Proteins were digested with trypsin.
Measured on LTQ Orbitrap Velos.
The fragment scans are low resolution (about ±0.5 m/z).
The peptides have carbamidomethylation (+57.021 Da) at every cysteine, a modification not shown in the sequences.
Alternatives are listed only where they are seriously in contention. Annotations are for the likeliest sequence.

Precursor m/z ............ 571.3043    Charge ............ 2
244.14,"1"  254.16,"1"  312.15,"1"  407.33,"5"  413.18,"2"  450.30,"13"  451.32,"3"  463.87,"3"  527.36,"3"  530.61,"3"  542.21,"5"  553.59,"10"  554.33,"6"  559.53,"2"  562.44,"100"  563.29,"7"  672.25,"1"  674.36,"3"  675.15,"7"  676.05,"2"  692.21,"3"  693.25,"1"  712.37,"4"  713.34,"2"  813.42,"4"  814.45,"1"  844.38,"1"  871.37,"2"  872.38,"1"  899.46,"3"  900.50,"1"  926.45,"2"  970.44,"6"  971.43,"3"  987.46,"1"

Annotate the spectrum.
254.16 → y(2)
312.15 → b(3)-NH3
407.33 → y(7) 2+
413.18 → b(4)-NH3
450.30 → y(4)
451.32 → y(4) M+1
463.87 → y(8) 2+
562.44 → precursor-H2O 2+
674.36 → b(6)-H2O
692.21 → b(6)
693.25 → b(6) M+1
712.37 → y(6)
713.34 → y(6) M+1
813.42 → y(7)
814.45 → y(7) M+1
871.37 → b(8)-NH3
872.38 → b(8)-NH3 M+1
970.44 → b(9)-NH3
971.43 → b(9)-NH3 M+1
987.46 → b(9)

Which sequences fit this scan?
QSLTM[Oxidation]DPVVK[Label:13C(6)15N(2)]
Certainty: secure

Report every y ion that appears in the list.
y2, y4, y6, y7 and y8.